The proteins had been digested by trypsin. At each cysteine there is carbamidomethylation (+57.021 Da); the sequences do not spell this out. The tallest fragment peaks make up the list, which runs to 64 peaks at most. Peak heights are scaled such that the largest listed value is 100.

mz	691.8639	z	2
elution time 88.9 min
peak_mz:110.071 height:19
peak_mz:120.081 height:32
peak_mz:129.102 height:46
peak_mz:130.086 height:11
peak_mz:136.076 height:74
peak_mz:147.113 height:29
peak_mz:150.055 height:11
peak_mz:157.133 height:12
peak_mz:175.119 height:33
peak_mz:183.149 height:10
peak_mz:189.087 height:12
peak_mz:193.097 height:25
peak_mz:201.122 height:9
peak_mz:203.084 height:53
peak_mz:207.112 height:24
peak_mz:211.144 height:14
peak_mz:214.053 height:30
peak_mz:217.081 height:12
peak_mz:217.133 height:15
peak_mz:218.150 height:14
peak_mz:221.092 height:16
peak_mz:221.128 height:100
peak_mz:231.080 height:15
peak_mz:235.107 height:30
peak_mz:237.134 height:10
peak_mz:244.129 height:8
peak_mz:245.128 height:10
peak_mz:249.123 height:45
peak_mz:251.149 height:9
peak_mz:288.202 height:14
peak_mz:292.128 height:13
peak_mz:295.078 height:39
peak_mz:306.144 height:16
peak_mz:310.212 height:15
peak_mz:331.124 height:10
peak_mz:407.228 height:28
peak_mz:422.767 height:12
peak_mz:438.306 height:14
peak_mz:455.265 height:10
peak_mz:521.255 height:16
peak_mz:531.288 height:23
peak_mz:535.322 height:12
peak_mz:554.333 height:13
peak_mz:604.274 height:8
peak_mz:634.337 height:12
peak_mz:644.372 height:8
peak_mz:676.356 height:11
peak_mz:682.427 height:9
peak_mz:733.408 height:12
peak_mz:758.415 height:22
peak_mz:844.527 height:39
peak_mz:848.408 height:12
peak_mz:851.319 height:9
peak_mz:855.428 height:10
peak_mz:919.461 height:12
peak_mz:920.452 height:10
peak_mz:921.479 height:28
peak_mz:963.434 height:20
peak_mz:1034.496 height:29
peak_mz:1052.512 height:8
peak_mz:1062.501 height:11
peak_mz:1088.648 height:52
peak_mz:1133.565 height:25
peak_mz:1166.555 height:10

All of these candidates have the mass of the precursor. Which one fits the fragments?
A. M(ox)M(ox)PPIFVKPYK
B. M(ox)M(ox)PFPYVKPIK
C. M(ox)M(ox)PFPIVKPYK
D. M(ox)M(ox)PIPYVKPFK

Candidate C.

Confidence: firm
Assigned peaks:
imm(Y) 136.076
y9 1088.648
y1-H2O 129.102
b2 295.078
y7 844.527
imm(F) 120.081
y1 147.113
y3 407.228
b2-CH4SO 231.080
internal PIV 310.212
internal PIVK 438.306
internal PFPIV 554.333
y7²⁺ 422.767
y4 535.322
b7 848.408
y1-NH3 130.086
internal PFPI 455.265
internal PFPIVK 682.427
Another precursor seems to contribute: TFVDGEVLSTDAK/2 at m/z 691.35, with y2 218.150, b2 249.123, y5 521.255, y6 634.337, y7 733.408, y10 1034.496, y11 1133.565